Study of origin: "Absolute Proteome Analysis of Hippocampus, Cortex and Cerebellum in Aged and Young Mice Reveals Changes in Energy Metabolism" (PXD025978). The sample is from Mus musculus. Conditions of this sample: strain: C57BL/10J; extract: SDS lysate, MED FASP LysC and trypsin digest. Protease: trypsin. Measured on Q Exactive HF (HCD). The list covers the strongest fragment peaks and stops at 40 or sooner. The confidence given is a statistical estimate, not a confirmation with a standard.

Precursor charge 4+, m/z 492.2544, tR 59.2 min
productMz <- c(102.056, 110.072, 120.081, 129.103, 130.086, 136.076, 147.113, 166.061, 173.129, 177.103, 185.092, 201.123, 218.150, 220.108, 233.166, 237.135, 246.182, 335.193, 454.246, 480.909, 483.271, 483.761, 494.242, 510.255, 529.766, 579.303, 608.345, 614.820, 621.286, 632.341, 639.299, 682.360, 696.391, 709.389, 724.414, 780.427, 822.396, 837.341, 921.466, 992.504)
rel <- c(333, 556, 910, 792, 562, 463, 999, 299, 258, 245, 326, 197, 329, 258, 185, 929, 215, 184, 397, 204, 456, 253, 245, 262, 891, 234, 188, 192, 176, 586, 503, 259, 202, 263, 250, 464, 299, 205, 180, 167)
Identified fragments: 102.06 = imm(E), 110.07 = imm(H), 129.10 = y1-H2O, 130.09 = y1-NH3, 136.08 = imm(Y), 147.11 = y1, 201.12 = y2-NH3, 218.15 = y2, 237.14 = b2, 494.24 = b9++, 510.26 = y4, 529.77 = b10++, 579.30 = b11++, 614.82 = b12++, 621.29 = y5-H2O, 639.30 = y5
Call: VHPNSVHICAVAVEYEAK 0.99
Theoretical neutral mass: 1964.9778 Da
Error: +5.4 ppm
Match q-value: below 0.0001
Protein: NADPH--cytochrome P450 reductase (Por, P37040)
Organism: Mus musculus
Residues the ladder does not order: V1-H2, P3-C9, Y15-E16